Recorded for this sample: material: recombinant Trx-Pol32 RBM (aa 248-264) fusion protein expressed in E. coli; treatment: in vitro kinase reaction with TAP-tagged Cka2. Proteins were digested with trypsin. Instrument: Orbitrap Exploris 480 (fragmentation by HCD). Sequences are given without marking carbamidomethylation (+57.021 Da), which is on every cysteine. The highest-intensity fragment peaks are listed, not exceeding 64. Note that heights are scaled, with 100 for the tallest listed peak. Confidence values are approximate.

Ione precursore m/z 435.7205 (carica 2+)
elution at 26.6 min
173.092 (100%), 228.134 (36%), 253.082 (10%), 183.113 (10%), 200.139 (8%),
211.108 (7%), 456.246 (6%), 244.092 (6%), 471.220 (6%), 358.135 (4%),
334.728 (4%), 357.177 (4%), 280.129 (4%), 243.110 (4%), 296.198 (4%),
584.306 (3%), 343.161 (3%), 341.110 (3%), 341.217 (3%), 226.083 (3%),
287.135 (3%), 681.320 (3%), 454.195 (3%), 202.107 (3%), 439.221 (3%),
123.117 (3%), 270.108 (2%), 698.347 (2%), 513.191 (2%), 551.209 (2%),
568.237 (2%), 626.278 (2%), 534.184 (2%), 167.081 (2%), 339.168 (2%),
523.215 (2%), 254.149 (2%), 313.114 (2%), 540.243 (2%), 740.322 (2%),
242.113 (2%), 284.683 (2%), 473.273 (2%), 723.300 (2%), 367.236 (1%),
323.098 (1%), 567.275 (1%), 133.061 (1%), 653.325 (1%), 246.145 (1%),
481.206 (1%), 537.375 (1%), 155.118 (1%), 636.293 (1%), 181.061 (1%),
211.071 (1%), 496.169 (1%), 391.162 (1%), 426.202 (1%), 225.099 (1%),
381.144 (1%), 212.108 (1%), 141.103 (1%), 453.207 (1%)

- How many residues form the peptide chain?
  Residues: 8.

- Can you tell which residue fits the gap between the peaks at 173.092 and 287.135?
  Gap of 114.043 observed, consistent with residue mass 114.043 for asparagine (N).

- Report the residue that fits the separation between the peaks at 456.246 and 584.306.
  The match is glutamine (Q): gap 128.060, residue mass 128.059.

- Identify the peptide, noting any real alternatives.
  #1 LNIDQNPG [0.95]

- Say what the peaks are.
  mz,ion
173.09,y2+
287.14,y3+
228.13,b2+
341.22,b3+
456.25,b4+
584.31,b5+
698.35,b6+
270.11,y3-NH3+
513.19,y5-NH3+
626.28,y6-NH3+
740.32,y7-NH3+
211.11,b2-NH3+
439.22,b4-NH3+
567.28,b5-NH3+
681.32,b6-NH3+
200.14,a2+
243.11,internal QN
244.09,internal DQ
343.16,internal NID
357.18,internal IDQ
358.14,internal DQN
471.22,internal NIDQ

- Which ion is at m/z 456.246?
  What appears at m/z 456.246 is b4+, namely the first 4 residues (LNID), charge 1+.

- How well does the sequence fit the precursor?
  +2.5 ppm, based on a calculated m/z of 435.7194.

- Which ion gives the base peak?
  The peak at m/z 173.092 belongs to y2+, i.e. the last 2 residues (PG), charge 1+.